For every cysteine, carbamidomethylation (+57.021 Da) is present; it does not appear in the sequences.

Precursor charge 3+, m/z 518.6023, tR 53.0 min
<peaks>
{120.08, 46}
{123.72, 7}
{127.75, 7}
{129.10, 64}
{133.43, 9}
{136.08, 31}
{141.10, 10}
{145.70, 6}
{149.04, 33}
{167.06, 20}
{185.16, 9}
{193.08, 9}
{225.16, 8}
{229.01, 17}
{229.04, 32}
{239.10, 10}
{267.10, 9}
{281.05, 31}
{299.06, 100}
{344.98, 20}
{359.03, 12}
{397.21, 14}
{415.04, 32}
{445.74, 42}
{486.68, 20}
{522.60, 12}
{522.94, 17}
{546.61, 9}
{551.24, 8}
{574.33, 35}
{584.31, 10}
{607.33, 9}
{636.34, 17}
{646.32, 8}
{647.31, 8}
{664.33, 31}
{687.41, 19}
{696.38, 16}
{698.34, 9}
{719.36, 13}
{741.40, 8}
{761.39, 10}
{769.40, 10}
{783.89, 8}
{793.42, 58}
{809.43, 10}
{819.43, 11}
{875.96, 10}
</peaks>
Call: KYDSGIPPYSRASL, probability 0.90
Chemical formula: C70H108N18O22
Monoisotopic mass: 1552.7886 Da
Error: -2.2 ppm
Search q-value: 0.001
Protein: Voltage-gated potassium channel subunit beta-2 (KCNAB2, Q13303)
Residues: 254-267
Taxon: Homo sapiens
Measured neutral mass: 1552.785 Da
Residues whose order the peaks leave open: K1-G5, P8-L14
Explained peaks:
793.42 y7
397.21 y7^2
445.74 y8^2
551.24 b5
664.33 b6
646.32 b6-18
136.08 imm(Y)

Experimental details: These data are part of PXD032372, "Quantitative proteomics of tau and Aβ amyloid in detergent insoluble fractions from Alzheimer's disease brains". Species sampled: Homo sapiens. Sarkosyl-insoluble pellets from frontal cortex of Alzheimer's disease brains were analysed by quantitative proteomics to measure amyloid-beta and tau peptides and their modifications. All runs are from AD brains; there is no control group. Proteolytic enzyme: Lys-N. Fragmentation was carried out by HCD, with Orbitrap Eclipse as the instrument.